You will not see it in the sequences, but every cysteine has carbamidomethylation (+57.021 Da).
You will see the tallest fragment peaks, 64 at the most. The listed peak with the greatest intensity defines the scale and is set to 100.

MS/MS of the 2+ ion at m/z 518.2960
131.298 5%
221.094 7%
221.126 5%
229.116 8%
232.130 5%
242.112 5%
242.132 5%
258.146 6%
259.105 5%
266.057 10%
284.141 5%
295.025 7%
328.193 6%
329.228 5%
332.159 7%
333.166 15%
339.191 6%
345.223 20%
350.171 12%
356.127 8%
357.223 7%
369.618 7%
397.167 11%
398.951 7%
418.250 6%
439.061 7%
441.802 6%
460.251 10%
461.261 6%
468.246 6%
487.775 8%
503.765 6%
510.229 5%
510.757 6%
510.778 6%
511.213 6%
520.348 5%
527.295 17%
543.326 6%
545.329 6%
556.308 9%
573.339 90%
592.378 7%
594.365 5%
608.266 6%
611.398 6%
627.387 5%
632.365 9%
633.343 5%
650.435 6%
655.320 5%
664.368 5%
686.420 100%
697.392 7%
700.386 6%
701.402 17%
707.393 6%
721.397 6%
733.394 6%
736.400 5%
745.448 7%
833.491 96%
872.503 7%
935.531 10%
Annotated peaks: 345.223: y3; 460.251: y4; 573.339: y5; 686.420: y6; 833.491: y7; 350.171: b3; 328.193: y3-NH3; 556.308: y5-NH3; 332.159: b3-H2O; 229.116: LD internal
Match: TTFLLDAVR (almost certain)
Elemental formula: C47H78N12O14
Calculated monoisotopic mass: 1034.5760 Da
Precursor mass error: +1.4 ppm
Matched intensity: 49%
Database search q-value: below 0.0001
Species: Homo sapiens

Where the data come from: Origin (species): Homo sapiens. Digested with trypsin.